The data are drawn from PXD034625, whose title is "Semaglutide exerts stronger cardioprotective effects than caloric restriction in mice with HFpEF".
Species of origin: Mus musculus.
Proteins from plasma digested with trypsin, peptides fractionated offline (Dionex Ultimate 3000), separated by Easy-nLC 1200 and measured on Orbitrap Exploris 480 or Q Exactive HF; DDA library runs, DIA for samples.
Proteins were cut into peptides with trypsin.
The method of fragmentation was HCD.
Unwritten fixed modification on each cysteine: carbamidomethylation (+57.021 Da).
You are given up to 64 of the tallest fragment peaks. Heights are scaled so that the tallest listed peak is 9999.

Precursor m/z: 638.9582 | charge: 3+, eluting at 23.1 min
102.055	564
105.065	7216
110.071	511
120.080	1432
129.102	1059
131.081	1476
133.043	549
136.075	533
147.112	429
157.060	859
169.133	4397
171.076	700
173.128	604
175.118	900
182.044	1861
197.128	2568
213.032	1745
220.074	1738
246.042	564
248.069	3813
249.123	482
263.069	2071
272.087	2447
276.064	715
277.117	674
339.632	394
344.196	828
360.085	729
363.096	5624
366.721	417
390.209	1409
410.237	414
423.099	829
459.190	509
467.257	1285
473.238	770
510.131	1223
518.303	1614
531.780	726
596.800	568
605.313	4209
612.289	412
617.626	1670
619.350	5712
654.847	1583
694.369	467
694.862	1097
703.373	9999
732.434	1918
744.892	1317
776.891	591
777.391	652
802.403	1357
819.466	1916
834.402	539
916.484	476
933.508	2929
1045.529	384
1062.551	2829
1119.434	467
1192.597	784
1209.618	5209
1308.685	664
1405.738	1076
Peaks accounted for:
| m/z | ion |
|---|---|
| 175.118 | y1 +R |
| 390.209 | y3 +NT |
| 518.303 | y4 +K |
| 619.350 | y5 +T |
| 732.434 | y6 +I |
| 366.721 | y6++ |
| 819.466 | y7 +S |
| 410.237 | y7++ |
| 933.508 | y8 +N |
| 467.257 | y8++ |
| 1062.551 | y9 +E |
| 531.780 | y9++ |
| 1209.618 | y10 +F |
| 605.313 | y10++ |
| 1308.685 | y11 +V |
| 654.847 | y11++ |
| 1405.738 | y12 +P |
| 703.373 | y12++ |
| 776.891 | y13++ +M[Oxidation] |
| 834.402 | y14++ +D |
| 248.069 | b2 +SC |
| 363.096 | b3 +D |
| 510.131 | b4 +M[Oxidation] |
| 916.484 | y8-NH3 |
| 1045.529 | y9-NH3 |
| 1192.597 | y10-NH3 |
| 596.800 | y10-NH3++ |
| 694.369 | y12-H2O++ |
| 694.862 | y12-NH3++ |
| 744.892 | y13-CH4SO++ |
| 802.403 | y14-CH4SO++ |
| 1119.434 | b10-CH4SO |
| 220.074 | a2 |
| 617.626 | prec-CH4SO+++ |
| 169.133 | internal PV-CO |
| 197.128 | internal PV |
| 249.123 | internal FE-CO |
| 263.069 | internal DM[Oxidation] |
| 276.064 | internal CD |
| 277.117 | internal FE |
| 344.196 | internal PVF |
| 423.099 | internal CDM[Oxidation] |
| 459.190 | internal DM[Oxidation]PV |
| 473.238 | internal PVFE |
| 102.055 | Imm-E |
| 120.080 | Imm-F |
| 133.043 | Imm-C(cam) |
| 777.391 | y13++ M+1 |
Shortlist:
#1 SCDM[Oxidation]PVFENSITKNTR (0.99)
Molecular formula: C78H127N23O29S2
Monoisotopic mass: 1913.8611 Da
Error: -4.4 ppm
Matched intensity: 80%
Cleavages seen: 13 of 15
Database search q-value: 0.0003
Order not fixed by the main ion series: S1-C2, N14-T15